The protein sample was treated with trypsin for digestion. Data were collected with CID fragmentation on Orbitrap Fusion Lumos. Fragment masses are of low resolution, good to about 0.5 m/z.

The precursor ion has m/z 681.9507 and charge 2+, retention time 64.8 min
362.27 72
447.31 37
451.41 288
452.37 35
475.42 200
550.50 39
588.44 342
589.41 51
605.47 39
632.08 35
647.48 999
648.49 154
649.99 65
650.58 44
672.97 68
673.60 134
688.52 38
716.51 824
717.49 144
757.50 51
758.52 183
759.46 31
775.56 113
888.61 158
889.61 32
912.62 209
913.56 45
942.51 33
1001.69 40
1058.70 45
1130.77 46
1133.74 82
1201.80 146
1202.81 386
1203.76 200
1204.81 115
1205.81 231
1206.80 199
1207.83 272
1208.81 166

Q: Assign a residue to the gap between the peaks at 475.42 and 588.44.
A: The residue matching the gap of 113.02 is leucine or isoleucine (L/I), residue mass 113.08.

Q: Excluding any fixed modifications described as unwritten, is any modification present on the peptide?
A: Yes, the peptide is modified: a TMTpro tag on the N-terminus and a TMTpro tag on K7.

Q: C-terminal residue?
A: That is lysine (K).

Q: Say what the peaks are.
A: y3+ at 647.48 | b4+ at 716.51 | b3+ at 588.44 | y1+ at 451.41 | b6+ at 912.62 | b2+ at 475.42 | y4-NH3+ at 758.52 | y5+ at 888.61 | y3+ M+1 at 648.49 | b4+ M+1 at 717.49 | y4+ at 775.56 | b1+ at 362.27 | p-H2O++ at 672.97 | y4-H2O+ at 757.50 | b3+ M+1 at 589.41 | b6+ M+1 at 913.56 | y6+ at 1001.69 | y2+ at 550.50 | a4+ at 688.52 | a2+ at 447.31 | y1+ M+1 at 452.37 | y5+ M+1 at 889.61 | y4-NH3+ M+1 at 759.46

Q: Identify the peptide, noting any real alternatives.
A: [+304.2071]-GLLQPVK[+304.2071] (almost certain)